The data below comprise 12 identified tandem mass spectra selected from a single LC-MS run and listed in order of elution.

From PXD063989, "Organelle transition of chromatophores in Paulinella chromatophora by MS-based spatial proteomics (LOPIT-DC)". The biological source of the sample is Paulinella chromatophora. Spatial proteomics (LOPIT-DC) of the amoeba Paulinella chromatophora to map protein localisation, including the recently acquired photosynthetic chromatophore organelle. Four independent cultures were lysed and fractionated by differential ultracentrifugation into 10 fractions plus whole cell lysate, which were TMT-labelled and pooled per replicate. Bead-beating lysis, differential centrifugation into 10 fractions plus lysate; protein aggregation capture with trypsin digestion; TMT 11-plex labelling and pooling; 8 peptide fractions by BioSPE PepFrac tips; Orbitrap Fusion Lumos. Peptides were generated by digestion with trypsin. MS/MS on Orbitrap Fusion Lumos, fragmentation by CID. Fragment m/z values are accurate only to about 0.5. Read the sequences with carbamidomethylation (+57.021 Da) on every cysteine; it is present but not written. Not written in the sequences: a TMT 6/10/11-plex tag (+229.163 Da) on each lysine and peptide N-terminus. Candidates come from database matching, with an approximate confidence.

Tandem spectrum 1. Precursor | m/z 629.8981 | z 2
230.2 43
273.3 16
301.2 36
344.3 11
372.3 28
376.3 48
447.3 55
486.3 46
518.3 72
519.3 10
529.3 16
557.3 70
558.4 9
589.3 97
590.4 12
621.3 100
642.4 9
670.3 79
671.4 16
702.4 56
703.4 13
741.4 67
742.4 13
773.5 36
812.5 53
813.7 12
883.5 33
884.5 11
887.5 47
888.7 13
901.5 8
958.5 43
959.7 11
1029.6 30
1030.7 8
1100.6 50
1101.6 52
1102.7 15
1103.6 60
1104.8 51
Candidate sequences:
* AANALAAAK: confident, 99%
Backbone bonds with an ion: 8 of 8
Order not shown by the fragments: none
Peak identities:
230.2 43 unknown
273.3 16 a1
301.2 36 b1
344.3 11 a2
372.3 28 b2
376.3 48 y1
447.3 55 y2
486.3 46 b3
518.3 72 y3
519.3 10 y3 iso1
529.3 16 a4
557.3 70 b4
558.4 9 b4 iso1
589.3 97 y4
590.4 12 y4 iso1
621.3 100 unknown
642.4 9 a5
670.3 79 b5
671.4 16 b5 iso1
702.4 56 y5
703.4 13 y5 iso1
741.4 67 b6
742.4 13 b6 iso1
773.5 36 y6
812.5 53 b7
813.7 12 unknown
883.5 33 b8
884.5 11 b8 iso1
887.5 47 y7
888.7 13 y7 iso1
901.5 8 unknown
958.5 43 y8
959.7 11 y8 iso1
1029.6 30 unknown
1030.7 8 unknown
1100.6 50 unknown
1101.6 52 unknown
1102.7 15 unknown
1103.6 60 unknown
1104.8 51 unknown

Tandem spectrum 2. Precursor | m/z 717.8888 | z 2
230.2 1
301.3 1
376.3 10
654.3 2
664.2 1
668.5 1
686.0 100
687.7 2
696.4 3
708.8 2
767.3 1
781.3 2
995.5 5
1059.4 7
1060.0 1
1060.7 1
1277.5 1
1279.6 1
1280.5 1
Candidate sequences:
* AM[+15.9949]GYIYDK: probable, 90%
Backbone bonds with an ion: 2 of 7
Order not shown by the fragments: A1-I5, Y6-D7
Peak identities:
230.2 1 unknown
301.3 1 unknown
376.3 10 y1
654.3 2 y3
664.2 1 unknown
668.5 1 unknown
686.0 100 unknown
687.7 2 unknown
696.4 3 unknown
708.8 2 parent-H2O++
767.3 1 unknown
781.3 2 unknown
995.5 5 unknown
1059.4 7 b7
1060.0 1 unknown
1060.7 1 unknown
1277.5 1 unknown
1279.6 1 unknown
1280.5 1 unknown

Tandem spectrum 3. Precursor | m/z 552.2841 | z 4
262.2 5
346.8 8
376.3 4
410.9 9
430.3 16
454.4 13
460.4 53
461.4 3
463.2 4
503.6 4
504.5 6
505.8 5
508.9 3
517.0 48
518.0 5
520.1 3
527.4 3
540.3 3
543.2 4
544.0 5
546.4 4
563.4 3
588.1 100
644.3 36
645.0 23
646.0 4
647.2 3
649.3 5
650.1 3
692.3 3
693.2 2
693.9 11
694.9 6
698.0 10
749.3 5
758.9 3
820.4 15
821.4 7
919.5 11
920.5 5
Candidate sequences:
* AVYEQVLGNQHIM[+15.9949]SSER: probable, 90%
Backbone bonds with an ion: 5 of 16
Order not shown by the fragments: A1-Y3, G8-R17
Peak identities:
262.2 5 unknown
346.8 8 unknown
376.3 4 unknown
410.9 9 b5++
430.3 16 y11+++
454.4 13 unknown
460.4 53 b6++
461.4 3 unknown
463.2 4 unknown
503.6 4 unknown
504.5 6 unknown
505.8 5 unknown
508.9 3 unknown
517.0 48 b7++
518.0 5 unknown
520.1 3 unknown
527.4 3 unknown
540.3 3 unknown
543.2 4 unknown
544.0 5 unknown
546.4 4 unknown
563.4 3 b3
588.1 100 y10++
644.3 36 y11++
645.0 23 unknown
646.0 4 unknown
647.2 3 unknown
649.3 5 unknown
650.1 3 unknown
692.3 3 b4
693.2 2 unknown
693.9 11 y12++
694.9 6 unknown
698.0 10 unknown
749.3 5 unknown
758.9 3 unknown
820.4 15 b5
821.4 7 b5 iso1
919.5 11 b6
920.5 5 b6 iso1

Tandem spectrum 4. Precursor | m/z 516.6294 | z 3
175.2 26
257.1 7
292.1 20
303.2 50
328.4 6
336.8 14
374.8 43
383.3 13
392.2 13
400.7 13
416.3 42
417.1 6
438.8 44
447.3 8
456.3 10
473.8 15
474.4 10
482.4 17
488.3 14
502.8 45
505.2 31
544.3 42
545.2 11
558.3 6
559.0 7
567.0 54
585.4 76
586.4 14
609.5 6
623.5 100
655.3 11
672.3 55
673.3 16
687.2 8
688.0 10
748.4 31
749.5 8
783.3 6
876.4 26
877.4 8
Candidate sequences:
* LLEYQQQIQR: confident, 99%
Backbone bonds with an ion: 8 of 9
Order not shown by the fragments: L1-L2
Peak identities:
175.2 26 y1
257.1 7 unknown
292.1 20 unknown
303.2 50 y2
328.4 6 unknown
336.8 14 y5++
374.8 43 unknown
383.3 13 unknown
392.2 13 unknown
400.7 13 y6++
416.3 42 y3
417.1 6 y3 iso1
438.8 44 b5++
447.3 8 unknown
456.3 10 b2
473.8 15 unknown
474.4 10 unknown
482.4 17 y7++
488.3 14 unknown
502.8 45 b6++
505.2 31 unknown
544.3 42 y4
545.2 11 y4 iso1
558.3 6 unknown
559.0 7 unknown
567.0 54 b7++
585.4 76 b3
586.4 14 b3 iso1
609.5 6 unknown
623.5 100 b8++
655.3 11 y5-NH3
672.3 55 y5
673.3 16 y5 iso1
687.2 8 b9++
688.0 10 unknown
748.4 31 b4
749.5 8 b4 iso1
783.3 6 y6-NH3
876.4 26 b5
877.4 8 b5 iso1

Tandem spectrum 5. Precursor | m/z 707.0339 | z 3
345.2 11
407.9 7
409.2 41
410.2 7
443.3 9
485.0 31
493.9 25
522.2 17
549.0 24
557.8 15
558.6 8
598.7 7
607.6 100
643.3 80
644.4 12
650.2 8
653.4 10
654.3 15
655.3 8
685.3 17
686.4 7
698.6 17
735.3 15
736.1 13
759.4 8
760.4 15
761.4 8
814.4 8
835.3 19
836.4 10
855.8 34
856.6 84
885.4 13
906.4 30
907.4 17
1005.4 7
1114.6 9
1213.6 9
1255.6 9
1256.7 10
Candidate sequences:
* VCPVEATQVAQGQISM[+15.9949]R: confident, 99%
Backbone bonds with an ion: 9 of 16
Order not shown by the fragments: V1-V4, T7-Q8, Q11-G12, S15-R17
Peak identities:
345.2 11 unknown
407.9 7 b5++
409.2 41 y3
410.2 7 y3 iso1
443.3 9 b6++
485.0 31 unknown
493.9 25 unknown
522.2 17 y4
549.0 24 b8-H2O++
557.8 15 b8++
558.6 8 unknown
598.7 7 unknown
607.6 100 b9++
643.3 80 b10++
644.4 12 unknown
650.2 8 y5
653.4 10 y12++
654.3 15 unknown
655.3 8 unknown
685.3 17 b4
686.4 7 b4 iso1
698.6 17 unknown
735.3 15 b12++
736.1 13 unknown
759.4 8 unknown
760.4 15 unknown
761.4 8 unknown
814.4 8 b5
835.3 19 y7
836.4 10 y7 iso1
855.8 34 b14++
856.6 84 unknown
885.4 13 b6
906.4 30 y8
907.4 17 y8 iso1
1005.4 7 y9
1114.6 9 b8
1213.6 9 b9
1255.6 9 unknown
1256.7 10 unknown

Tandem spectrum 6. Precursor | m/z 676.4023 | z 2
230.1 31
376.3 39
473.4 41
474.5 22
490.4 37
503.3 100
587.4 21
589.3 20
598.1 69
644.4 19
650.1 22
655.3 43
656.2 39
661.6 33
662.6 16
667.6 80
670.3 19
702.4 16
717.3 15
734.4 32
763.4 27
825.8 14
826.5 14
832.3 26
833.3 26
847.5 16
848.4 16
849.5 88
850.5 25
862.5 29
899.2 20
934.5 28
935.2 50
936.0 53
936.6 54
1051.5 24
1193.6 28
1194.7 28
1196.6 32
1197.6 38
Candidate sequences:
* ASDFLVNK: confident, 99%
Backbone bonds with an ion: 6 of 7
Order not shown by the fragments: S2-D3
Peak identities:
230.1 31 unknown
376.3 39 y1
473.4 41 unknown
474.5 22 unknown
490.4 37 y2
503.3 100 b3
587.4 21 unknown
589.3 20 y3
598.1 69 unknown
644.4 19 unknown
650.1 22 unknown
655.3 43 unknown
656.2 39 unknown
661.6 33 unknown
662.6 16 unknown
667.6 80 parent-H2O++
670.3 19 unknown
702.4 16 y4
717.3 15 unknown
734.4 32 unknown
763.4 27 b5
825.8 14 unknown
826.5 14 unknown
832.3 26 unknown
833.3 26 unknown
847.5 16 unknown
848.4 16 unknown
849.5 88 y5
850.5 25 y5 iso1
862.5 29 b6
899.2 20 unknown
934.5 28 unknown
935.2 50 unknown
936.0 53 unknown
936.6 54 unknown
1051.5 24 y7
1193.6 28 unknown
1194.7 28 unknown
1196.6 32 unknown
1197.6 38 unknown

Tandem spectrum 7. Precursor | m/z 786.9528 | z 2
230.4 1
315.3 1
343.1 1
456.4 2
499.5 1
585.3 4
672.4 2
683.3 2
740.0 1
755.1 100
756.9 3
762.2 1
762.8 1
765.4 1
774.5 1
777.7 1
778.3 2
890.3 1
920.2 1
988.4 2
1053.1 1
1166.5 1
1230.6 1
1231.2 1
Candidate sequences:
* LIESM[+15.9949]APGIIQR: probable, 90%
Backbone bonds with an ion: 3 of 11
Order not shown by the fragments: L1-I2, S4-A6, P7-R12
Peak identities:
230.4 1 unknown
315.3 1 unknown
343.1 1 unknown
456.4 2 b2
499.5 1 unknown
585.3 4 b3
672.4 2 unknown
683.3 2 y6
740.0 1 unknown
755.1 100 unknown
756.9 3 unknown
762.2 1 unknown
762.8 1 unknown
765.4 1 unknown
774.5 1 unknown
777.7 1 unknown
778.3 2 unknown
890.3 1 unknown
920.2 1 unknown
988.4 2 y9
1053.1 1 unknown
1166.5 1 unknown
1230.6 1 unknown
1231.2 1 unknown

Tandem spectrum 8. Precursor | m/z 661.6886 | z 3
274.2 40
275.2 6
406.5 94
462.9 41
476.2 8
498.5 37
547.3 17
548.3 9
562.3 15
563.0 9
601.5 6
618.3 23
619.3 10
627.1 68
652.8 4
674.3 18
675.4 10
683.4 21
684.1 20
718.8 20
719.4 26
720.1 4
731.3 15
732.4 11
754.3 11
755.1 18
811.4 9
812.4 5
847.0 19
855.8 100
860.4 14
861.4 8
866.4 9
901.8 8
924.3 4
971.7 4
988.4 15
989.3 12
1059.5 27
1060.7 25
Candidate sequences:
* APFEHIAQELAASDVR: confident, 99%
Backbone bonds with an ion: 11 of 15
Order not shown by the fragments: A1-F3, S13-D14, V15-R16
Peak identities:
274.2 40 y2
275.2 6 unknown
406.5 94 b5++
462.9 41 b6++
476.2 8 y4
498.5 37 b7++
547.3 17 y5
548.3 9 unknown
562.3 15 b8++
563.0 9 unknown
601.5 6 unknown
618.3 23 y6
619.3 10 y6 iso1
627.1 68 b9++
652.8 4 unknown
674.3 18 b4
675.4 10 b4 iso1
683.4 21 b10++
684.1 20 unknown
718.8 20 unknown
719.4 26 b11++
720.1 4 y13++
731.3 15 y7
732.4 11 unknown
754.3 11 b12++
755.1 18 unknown
811.4 9 b5
812.4 5 b5 iso1
847.0 19 unknown
855.8 100 b14++
860.4 14 y8
861.4 8 y8 iso1
866.4 9 unknown
901.8 8 unknown
924.3 4 unknown
971.7 4 unknown
988.4 15 y9
989.3 12 y9 iso1
1059.5 27 y10
1060.7 25 unknown

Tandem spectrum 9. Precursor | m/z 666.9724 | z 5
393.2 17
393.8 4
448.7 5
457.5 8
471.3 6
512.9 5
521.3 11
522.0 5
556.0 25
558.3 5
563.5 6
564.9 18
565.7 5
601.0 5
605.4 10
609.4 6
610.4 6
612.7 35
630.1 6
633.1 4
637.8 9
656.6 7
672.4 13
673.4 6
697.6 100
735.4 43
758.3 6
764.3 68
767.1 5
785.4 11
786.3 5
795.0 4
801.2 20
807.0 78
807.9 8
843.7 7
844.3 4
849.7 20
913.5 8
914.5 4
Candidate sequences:
* QISNLQQSISDAEQRGENALKDAK: probable, 90%
Backbone bonds with an ion: 9 of 23
Order not shown by the fragments: Q1-I2, S10-E17, N18-K24
Peak identities:
393.2 17 b5++
393.8 4 unknown
448.7 5 unknown
457.5 8 b6++
471.3 6 b2
512.9 5 unknown
521.3 11 b7++
522.0 5 unknown
556.0 25 unknown
558.3 5 b3
563.5 6 unknown
564.9 18 b8++
565.7 5 unknown
601.0 5 unknown
605.4 10 unknown
609.4 6 y7++
610.4 6 unknown
612.7 35 unknown
630.1 6 unknown
633.1 4 unknown
637.8 9 unknown
656.6 7 unknown
672.4 13 b4
673.4 6 b4 iso1
697.6 100 y15+++
735.4 43 y16+++
758.3 6 unknown
764.3 68 y17+++
767.1 5 unknown
785.4 11 b5
786.3 5 b5 iso1
795.0 4 unknown
801.2 20 unknown
807.0 78 y18+++
807.9 8 unknown
843.7 7 unknown
844.3 4 unknown
849.7 20 y19+++
913.5 8 b6
914.5 4 b6 iso1

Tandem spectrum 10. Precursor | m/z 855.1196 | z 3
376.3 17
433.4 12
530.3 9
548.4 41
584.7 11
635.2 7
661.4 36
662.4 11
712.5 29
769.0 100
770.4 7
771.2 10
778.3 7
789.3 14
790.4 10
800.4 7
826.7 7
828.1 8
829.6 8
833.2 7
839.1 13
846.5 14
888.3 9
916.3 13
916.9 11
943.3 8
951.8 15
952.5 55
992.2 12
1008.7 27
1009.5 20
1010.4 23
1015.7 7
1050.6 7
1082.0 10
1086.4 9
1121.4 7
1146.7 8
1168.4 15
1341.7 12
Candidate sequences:
* YSFEQQGVTATIYGGALDGK: probable, 90%
Backbone bonds with an ion: 9 of 19
Order not shown by the fragments: S2-I12
Peak identities:
376.3 17 y1
433.4 12 y2
530.3 9 y3-H2O
548.4 41 y3
584.7 11 unknown
635.2 7 unknown
661.4 36 y4
662.4 11 y4 iso1
712.5 29 b11-H2O++
769.0 100 b12-H2O++
770.4 7 unknown
771.2 10 unknown
778.3 7 unknown
789.3 14 unknown
790.4 10 unknown
800.4 7 unknown
826.7 7 unknown
828.1 8 unknown
829.6 8 unknown
833.2 7 unknown
839.1 13 unknown
846.5 14 y7
888.3 9 b14++
916.3 13 b15++
916.9 11 unknown
943.3 8 unknown
951.8 15 b16++
952.5 55 unknown
992.2 12 unknown
1008.7 27 b17++
1009.5 20 y8
1010.4 23 unknown
1015.7 7 unknown
1050.6 7 unknown
1082.0 10 unknown
1086.4 9 y19++
1121.4 7 unknown
1146.7 8 unknown
1168.4 15 unknown
1341.7 12 unknown

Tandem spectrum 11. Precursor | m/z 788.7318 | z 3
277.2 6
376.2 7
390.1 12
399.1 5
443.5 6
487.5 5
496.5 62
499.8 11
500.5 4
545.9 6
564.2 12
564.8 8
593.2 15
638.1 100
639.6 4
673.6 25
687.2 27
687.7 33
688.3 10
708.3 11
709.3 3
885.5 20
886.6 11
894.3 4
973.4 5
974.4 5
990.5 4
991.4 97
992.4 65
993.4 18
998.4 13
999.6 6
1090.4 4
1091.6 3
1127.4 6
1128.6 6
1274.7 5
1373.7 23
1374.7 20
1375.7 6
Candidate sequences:
* ACPLDVLEM[+15.9949]VPWDGCK: confident, 99%
Backbone bonds with an ion: 9 of 15
Order not shown by the fragments: A1-V6, G14-C15
Peak identities:
277.2 6 unknown
376.2 7 y1
390.1 12 unknown
399.1 5 unknown
443.5 6 unknown
487.5 5 unknown
496.5 62 y6++
499.8 11 b7++
500.5 4 unknown
545.9 6 y7++
564.2 12 b8++
564.8 8 unknown
593.2 15 y3
638.1 100 b9++
639.6 4 unknown
673.6 25 unknown
687.2 27 unknown
687.7 33 b10++
688.3 10 unknown
708.3 11 y4
709.3 3 y4 iso1
885.5 20 b6
886.6 11 unknown
894.3 4 y5
973.4 5 y6-H2O
974.4 5 unknown
990.5 4 unknown
991.4 97 y6
992.4 65 y6 iso1
993.4 18 unknown
998.4 13 b7
999.6 6 unknown
1090.4 4 y7
1091.6 3 unknown
1127.4 6 b8
1128.6 6 unknown
1274.7 5 b9
1373.7 23 b10
1374.7 20 b10 iso1
1375.7 6 unknown

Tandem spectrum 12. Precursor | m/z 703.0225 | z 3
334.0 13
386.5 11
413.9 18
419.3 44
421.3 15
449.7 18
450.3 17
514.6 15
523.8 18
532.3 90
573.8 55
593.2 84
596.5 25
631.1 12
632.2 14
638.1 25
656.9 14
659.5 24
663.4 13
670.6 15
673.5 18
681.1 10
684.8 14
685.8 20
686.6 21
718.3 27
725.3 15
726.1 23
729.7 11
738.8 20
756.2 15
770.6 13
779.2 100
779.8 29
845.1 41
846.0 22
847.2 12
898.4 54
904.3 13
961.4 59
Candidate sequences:
* YVTYAAFTGDASVLEDR: confident, 99%
Backbone bonds with an ion: 7 of 16
Order not shown by the fragments: Y1-Y4, F7-T8, D10-A11, V13-L14, E15-R17
Peak identities:
334.0 13 unknown
386.5 11 unknown
413.9 18 unknown
419.3 44 y3
421.3 15 unknown
449.7 18 unknown
450.3 17 unknown
514.6 15 unknown
523.8 18 unknown
532.3 90 unknown
573.8 55 b8++
593.2 84 b3 or b9-H2O++
596.5 25 unknown
631.1 12 y5
632.2 14 unknown
638.1 25 unknown
656.9 14 unknown
659.5 24 unknown
663.4 13 unknown
670.6 15 unknown
673.5 18 unknown
681.1 10 unknown
684.8 14 unknown
685.8 20 unknown
686.6 21 unknown
718.3 27 y6
725.3 15 unknown
726.1 23 unknown
729.7 11 unknown
738.8 20 b12++
756.2 15 b4
770.6 13 unknown
779.2 100 unknown
779.8 29 unknown
845.1 41 b14++
846.0 22 unknown
847.2 12 unknown
898.4 54 b6
904.3 13 y8
961.4 59 y9